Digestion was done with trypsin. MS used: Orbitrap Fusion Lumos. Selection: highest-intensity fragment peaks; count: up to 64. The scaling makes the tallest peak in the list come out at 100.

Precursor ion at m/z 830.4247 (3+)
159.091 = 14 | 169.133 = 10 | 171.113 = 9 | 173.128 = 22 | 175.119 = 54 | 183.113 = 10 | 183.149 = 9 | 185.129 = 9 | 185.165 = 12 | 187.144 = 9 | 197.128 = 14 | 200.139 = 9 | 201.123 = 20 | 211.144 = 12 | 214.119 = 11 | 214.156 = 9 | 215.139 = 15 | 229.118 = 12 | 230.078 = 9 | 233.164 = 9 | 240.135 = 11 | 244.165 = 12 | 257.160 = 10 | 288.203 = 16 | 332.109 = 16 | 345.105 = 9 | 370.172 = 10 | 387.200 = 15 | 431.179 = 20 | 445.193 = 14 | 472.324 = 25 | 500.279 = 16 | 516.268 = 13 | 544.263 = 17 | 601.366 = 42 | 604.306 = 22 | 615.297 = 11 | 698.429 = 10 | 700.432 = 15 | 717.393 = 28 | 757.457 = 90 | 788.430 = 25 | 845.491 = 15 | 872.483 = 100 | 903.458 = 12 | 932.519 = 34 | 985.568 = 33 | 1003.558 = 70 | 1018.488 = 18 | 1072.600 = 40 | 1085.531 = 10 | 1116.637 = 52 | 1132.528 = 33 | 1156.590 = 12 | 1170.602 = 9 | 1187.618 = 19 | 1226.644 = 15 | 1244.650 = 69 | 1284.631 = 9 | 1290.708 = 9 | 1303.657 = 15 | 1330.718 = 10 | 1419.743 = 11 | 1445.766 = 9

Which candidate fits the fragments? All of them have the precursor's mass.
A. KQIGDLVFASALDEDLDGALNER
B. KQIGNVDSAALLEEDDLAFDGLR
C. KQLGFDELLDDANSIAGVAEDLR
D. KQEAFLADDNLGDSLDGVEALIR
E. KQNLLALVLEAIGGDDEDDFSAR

The answer is KQEAFLADDNLGDSLDGVEALIR, option D. The number of matched b and y ions is 2 for A, 3 for B, 3 for C, 18 for D and 2 for E.

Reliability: 0.99
Fragment annotation:
- int. LG, 171.11
- int. SL-CO, 173.13
- y1, 175.12
- int. SL-H2O, 183.11
- int. LA, 185.13
- int. SL, 201.12
- int. LD, 229.12
- int. DN, 230.08
- b2-NH3, 240.14
- b2, 257.16
- y2, 288.20
- int. DDN, 345.11
- int. DSLD, 431.18
- y4, 472.32
- y5, 601.37
- b5, 604.31
- y6, 700.43
- b6, 717.39
- y7, 757.46
- b7, 788.43
- y8, 872.48
- b8, 903.46
- y9, 985.57
- b9, 1018.49
- y10, 1072.60
- b10, 1132.53
- y11-NH3, 1170.60
- y11, 1187.62
- y12-H2O, 1226.64
- y12, 1244.65
- b12-H2O, 1284.63